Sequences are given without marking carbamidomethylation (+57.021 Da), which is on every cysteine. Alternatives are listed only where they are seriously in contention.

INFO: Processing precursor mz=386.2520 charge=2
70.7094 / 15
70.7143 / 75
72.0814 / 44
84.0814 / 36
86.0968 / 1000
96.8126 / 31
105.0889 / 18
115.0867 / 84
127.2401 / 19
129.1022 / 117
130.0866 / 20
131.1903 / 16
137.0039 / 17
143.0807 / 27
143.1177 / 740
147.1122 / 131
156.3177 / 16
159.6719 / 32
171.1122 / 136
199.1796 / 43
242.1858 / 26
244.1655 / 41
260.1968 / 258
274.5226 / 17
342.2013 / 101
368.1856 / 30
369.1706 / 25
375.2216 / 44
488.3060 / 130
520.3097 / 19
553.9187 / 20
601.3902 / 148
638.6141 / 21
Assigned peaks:
- 84.08: K-NH3 immonium
- 86.10: L/I immonium
- 129.10: y1-H2O
- 130.09: y1-NH3
- 143.12: a2
- 147.11: y1
- 171.11: b2
- 242.19: y2-H2O
- 260.20: y2
- 342.20: int(ILD)
- 375.22: y3
- 488.31: y4
- 601.39: y5
Leading candidate: GLILDLK (confidence 90%)
Modified residues: none; Formula: C36H66N8O10; Explained intensity: 83%; Cleavages seen: 5 of 6; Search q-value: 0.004; Order not shown by the fragments: G1-L2

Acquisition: The sample originates from Homo sapiens. Recorded for this sample: material: cerebrospinal fluid. Protein cleavage by trypsin. Recorded on Q Exactive. Note that fragments of known charge are reported as if singly charged.